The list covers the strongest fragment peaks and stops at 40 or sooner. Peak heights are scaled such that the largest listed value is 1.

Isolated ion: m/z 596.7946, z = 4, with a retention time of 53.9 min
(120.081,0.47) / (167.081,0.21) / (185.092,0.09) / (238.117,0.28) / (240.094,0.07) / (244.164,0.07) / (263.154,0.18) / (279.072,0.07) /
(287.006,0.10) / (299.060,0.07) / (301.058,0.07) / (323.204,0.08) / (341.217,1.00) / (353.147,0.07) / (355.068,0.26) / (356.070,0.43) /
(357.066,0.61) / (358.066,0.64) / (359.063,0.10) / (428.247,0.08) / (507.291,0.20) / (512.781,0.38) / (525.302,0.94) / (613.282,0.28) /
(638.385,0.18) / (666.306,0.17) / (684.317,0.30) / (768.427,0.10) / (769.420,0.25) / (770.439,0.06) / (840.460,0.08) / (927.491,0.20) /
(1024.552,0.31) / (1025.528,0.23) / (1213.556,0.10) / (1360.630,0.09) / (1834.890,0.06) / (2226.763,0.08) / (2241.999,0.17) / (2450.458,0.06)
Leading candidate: PDGTLEALNNMGFPSAMLPSPPK
Match probability: 99%
Modifications: none | Chemical formula: C105H166N26O33S2 | Error: -2.5 ppm | Matched intensity: 60% | Cleavages seen: 12 of 22 | Order not fixed by the main ion series: P1-E6, L8-G12, P22-K23
Peak labels:
imm(F): 120.08
a2: 185.09
y2: 244.16
y5++: 263.15
y3-H2O: 323.20
y3: 341.22
b4-H2O: 353.15
y4: 428.25
y5-H2O: 507.29
y10++: 512.78
y5: 525.30
b6: 613.28
y6: 638.39
b7-H2O: 666.31
b7: 684.32
y7: 769.42
y8: 840.46
y9: 927.49
y10: 1024.55
b12: 1213.56
b13: 1360.63

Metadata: In terms of species, the sample is from Homo sapiens. Precursor fragmentation: HCD.